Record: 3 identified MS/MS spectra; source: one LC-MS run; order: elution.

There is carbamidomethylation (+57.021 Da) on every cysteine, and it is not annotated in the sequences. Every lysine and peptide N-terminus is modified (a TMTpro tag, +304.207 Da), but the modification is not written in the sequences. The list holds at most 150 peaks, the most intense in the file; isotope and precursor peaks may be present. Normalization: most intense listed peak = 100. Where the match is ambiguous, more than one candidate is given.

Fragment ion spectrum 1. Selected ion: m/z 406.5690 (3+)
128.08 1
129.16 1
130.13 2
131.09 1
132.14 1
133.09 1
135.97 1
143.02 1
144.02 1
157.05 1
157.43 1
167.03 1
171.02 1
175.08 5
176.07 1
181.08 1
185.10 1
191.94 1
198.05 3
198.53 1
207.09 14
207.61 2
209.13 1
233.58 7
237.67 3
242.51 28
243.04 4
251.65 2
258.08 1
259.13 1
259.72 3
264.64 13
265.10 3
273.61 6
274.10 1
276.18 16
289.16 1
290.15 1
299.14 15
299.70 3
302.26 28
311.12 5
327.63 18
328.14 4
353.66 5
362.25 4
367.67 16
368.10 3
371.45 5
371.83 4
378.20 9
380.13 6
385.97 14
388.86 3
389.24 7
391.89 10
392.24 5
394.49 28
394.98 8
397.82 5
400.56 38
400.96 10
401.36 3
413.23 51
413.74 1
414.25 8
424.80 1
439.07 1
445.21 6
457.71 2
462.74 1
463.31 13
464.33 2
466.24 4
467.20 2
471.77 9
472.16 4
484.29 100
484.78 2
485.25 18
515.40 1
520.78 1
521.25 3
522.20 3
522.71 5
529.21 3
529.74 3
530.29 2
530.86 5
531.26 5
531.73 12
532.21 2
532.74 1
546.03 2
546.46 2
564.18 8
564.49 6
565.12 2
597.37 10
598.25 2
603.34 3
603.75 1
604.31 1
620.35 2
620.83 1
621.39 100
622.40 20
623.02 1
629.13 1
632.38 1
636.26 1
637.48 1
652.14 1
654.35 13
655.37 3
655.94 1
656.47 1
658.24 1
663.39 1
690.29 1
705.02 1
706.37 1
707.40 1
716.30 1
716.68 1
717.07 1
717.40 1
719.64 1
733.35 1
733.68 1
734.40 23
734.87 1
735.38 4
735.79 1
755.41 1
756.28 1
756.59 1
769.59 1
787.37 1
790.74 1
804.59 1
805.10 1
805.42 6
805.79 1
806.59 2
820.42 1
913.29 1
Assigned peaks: 175.08 -> y1 +R; 276.18 -> y2 +T; 413.23 -> y3 +H; 207.09 -> y3²⁺; 484.29 -> y4 +A; 242.51 -> y4²⁺; 597.37 -> y5 +I; 299.14 -> y5²⁺; 654.35 -> y6 +G; 327.63 -> y6²⁺; 378.20 -> y7²⁺ +T; 362.25 -> b1 +G; 463.31 -> b2 +T; 564.49 -> b3 +T; 621.39 -> b4 +G; 734.40 -> b5 +I; 367.67 -> b5²⁺; 805.42 -> b6 +A; 471.77 -> b7²⁺ +H; 466.24 -> y4-H2O; 603.34 -> b4-H2O; 302.26 -> b4-H2O²⁺; 394.49 -> b6-H2O²⁺; 400.56 -> precursor-H2O³⁺; 464.33 -> b2 13C; 467.20 -> y4-H2O 13C; 598.25 -> y5 13C; 622.40 -> b4 13C; 655.37 -> y6 13C
Top hit: GTTGIAHTR [high]
Mods: only the fixed ones
Theoretical neutral mass: 1216.6849 Da
Precursor error: +0.2 ppm
From protein: Glutamine--fructose-6-phosphate aminotransferase [isomerizing] (glmS, A0ABY3WT62)
Location: 71-79
Taxon: Streptomyces formicae
Residues the ladder does not order: none

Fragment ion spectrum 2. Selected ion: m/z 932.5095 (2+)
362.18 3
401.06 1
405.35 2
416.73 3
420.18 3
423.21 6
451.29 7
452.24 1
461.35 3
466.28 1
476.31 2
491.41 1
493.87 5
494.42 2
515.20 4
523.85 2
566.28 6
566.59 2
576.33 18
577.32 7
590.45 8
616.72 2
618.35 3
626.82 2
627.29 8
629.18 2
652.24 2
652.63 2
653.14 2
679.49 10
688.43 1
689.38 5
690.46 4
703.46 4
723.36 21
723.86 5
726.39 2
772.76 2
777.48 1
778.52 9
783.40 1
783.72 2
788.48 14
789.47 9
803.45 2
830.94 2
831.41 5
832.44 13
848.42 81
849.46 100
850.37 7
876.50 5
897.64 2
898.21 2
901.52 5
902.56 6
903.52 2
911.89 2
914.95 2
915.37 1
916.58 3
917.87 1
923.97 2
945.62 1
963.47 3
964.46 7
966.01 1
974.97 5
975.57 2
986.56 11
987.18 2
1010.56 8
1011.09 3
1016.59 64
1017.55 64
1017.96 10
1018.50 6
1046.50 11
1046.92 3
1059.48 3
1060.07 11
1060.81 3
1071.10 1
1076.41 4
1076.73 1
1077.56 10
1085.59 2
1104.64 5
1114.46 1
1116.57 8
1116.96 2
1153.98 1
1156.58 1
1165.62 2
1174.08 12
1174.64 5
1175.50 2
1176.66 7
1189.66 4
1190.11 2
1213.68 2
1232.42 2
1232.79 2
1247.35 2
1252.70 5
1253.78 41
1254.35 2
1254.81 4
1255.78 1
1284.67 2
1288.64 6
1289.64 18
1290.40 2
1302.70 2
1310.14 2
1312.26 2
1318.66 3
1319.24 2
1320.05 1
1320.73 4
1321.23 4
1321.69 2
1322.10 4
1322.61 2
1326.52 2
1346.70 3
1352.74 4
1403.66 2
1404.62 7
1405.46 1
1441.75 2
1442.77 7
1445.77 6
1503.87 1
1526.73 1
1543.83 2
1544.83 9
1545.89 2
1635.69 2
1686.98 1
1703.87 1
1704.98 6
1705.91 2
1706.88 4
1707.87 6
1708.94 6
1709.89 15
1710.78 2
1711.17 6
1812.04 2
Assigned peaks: 423.21 -> y3 +TFR; 652.24 -> y6 +GGD; 848.42 -> y8 +PV; 963.47 -> y9 +D; 1076.41 -> y10 +L; 1288.64 -> y12 +LV; 362.18 -> b1 +G; 461.35 -> b2 +V; 576.33 -> b3 +D; 689.38 -> b4 +L; 788.48 -> b5 +V; 901.52 -> b6 +L; 1016.59 -> b7 +D; 1441.75 -> b12; 831.41 -> y8-NH3; 1059.48 -> y10-NH3; 789.47 -> b5 13C
Top hit: GVDLVLDPVGGDTFR [high]
Mods: only the fixed ones
Theoretical neutral mass: 1863.0063 Da
Precursor error: -1.0 ppm
From protein: Quinone oxidoreductase (KY5_4594c, A0A291QDC8)
Location: 205-219
Taxon: Streptomyces formicae
Residues the ladder does not order: P8-V9, G10-D12, T13-R15

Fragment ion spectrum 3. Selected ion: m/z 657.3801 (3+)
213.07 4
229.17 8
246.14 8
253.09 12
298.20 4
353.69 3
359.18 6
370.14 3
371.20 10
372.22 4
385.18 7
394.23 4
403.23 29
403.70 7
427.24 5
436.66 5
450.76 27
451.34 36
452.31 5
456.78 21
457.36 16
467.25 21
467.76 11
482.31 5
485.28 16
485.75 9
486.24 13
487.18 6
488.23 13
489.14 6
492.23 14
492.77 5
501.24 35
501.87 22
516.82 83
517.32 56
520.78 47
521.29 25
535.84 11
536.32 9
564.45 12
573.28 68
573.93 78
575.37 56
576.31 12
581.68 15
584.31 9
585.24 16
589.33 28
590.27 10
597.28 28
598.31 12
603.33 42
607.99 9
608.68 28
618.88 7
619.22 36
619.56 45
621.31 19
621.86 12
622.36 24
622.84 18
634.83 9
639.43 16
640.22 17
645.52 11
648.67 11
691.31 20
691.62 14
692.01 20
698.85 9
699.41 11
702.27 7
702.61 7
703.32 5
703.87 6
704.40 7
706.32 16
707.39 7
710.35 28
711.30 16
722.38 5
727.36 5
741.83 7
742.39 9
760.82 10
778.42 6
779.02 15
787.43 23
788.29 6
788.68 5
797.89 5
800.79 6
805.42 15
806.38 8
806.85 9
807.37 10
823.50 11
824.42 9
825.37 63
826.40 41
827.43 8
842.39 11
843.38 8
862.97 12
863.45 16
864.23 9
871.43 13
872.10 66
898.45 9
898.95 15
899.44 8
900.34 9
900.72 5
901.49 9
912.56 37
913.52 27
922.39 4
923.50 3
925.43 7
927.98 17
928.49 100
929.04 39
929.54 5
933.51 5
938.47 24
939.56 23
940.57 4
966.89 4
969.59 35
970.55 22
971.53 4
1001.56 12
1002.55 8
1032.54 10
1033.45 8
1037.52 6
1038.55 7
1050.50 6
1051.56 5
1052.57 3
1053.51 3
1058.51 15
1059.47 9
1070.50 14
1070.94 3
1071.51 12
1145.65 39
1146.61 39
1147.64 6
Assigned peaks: 246.14 -> y2 +AR; 359.18 -> y3 +L; 488.23 -> y4 +E; 589.33 -> y5 +T; 912.56 -> y8 +PLI; 456.78 -> y8²⁺; 969.59 -> y9 +G; 485.28 -> y9²⁺; 1070.50 -> y10 +T; 535.84 -> y10²⁺; 575.37 -> b3 +GNV; 787.43 -> b5 +PD; 1001.56 -> b7 +IT; 1058.51 -> b8 +G; 634.83 -> b10²⁺ +PL; 691.62 -> b11²⁺ +I; 862.97 -> b14²⁺ +TEL; 898.45 -> b15²⁺ +A; 229.17 -> y2-NH3; 520.78 -> b8-H2O²⁺; 489.14 -> y4 13C; 576.31 -> b3 13C; 590.27 -> y5 13C; 788.29 -> b5 13C; 913.52 -> y8 13C; 970.55 -> y9 13C; 1002.55 -> b7 13C; 1059.47 -> b8 13C
Top hit: GNVPDITGPLITELAR [fairly high]
Mods: only the fixed ones
Theoretical neutral mass: 1969.1169 Da
Precursor error: +0.8 ppm
From protein: Glucokinase (KY5_6629, A0A291QJF0)
Location: 244-259
Taxon: Streptomyces formicae
Residues the ladder does not order: G1-V3, P4-D5, P9-L10

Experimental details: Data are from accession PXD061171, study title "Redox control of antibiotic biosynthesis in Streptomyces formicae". Sample from Streptomyces formicae. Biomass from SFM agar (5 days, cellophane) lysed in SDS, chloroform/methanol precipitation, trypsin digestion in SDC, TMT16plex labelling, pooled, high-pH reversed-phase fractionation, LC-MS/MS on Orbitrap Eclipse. Conditions of this sample: material: whole-cell biomass; medium: SFM agar; time: 5 days growth. enzyme=trypsin. How were the spectra acquired? On Orbitrap Eclipse, using CID. Fragment m/z values are accurate only to about 0.5.